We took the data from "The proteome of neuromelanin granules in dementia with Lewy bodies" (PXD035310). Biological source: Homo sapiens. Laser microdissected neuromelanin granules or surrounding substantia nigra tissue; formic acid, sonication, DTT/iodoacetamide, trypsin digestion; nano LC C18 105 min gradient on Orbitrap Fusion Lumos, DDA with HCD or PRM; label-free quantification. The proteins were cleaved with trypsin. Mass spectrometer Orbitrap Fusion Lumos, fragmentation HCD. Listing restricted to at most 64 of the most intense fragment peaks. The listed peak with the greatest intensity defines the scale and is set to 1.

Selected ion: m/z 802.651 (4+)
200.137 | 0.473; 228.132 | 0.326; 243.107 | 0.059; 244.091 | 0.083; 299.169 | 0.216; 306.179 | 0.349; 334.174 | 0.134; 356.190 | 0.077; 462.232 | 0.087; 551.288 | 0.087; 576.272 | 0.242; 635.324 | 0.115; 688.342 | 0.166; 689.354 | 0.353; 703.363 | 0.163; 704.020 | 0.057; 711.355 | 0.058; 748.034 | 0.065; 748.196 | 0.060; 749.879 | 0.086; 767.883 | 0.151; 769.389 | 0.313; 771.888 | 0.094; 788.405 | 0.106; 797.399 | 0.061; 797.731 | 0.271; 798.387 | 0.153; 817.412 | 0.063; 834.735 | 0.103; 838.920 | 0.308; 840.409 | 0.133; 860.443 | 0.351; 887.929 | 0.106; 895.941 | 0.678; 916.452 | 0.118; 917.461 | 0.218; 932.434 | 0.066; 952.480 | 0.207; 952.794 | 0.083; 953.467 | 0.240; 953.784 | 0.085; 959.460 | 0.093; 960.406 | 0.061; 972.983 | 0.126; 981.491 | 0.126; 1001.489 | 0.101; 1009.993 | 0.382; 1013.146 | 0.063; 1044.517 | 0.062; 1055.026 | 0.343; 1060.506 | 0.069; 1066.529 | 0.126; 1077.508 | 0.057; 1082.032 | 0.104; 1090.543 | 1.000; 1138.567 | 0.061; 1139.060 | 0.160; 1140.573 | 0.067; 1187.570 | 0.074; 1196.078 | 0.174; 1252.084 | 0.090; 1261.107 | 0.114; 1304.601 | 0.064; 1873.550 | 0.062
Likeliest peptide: [Carbamidomethyl]-IYQNIQDGSLDLNAAESGVQHKPSAPQGGR
P(correct): 80%
Other contenders: n/a
Neutral mass: 3206.575 Da
Peak annotations:
y8	769.389
y14++	703.363
y15++	767.883
y17++	838.920
y18++	895.941
y19++	952.480
y19+++	635.324
y20++	1009.993
y21++	1066.529
y21+++	711.355
y23++	1138.567
y24++	1196.078
y25+++	840.409
y29+++	1013.146
b2	334.174
b3	462.232
b4	576.272
b5	689.354
b6	817.412
b7	932.434
b11	1304.601
y20-NH3++	1001.489
y24-NH3++	1187.570
a2	306.179
p-NH3++++	798.387
NI-CO internal	200.137
NI internal	228.132
QN internal	243.107
QD internal	244.091
LNA internal	299.169
QNI internal	356.190
y23++ isotope	1139.060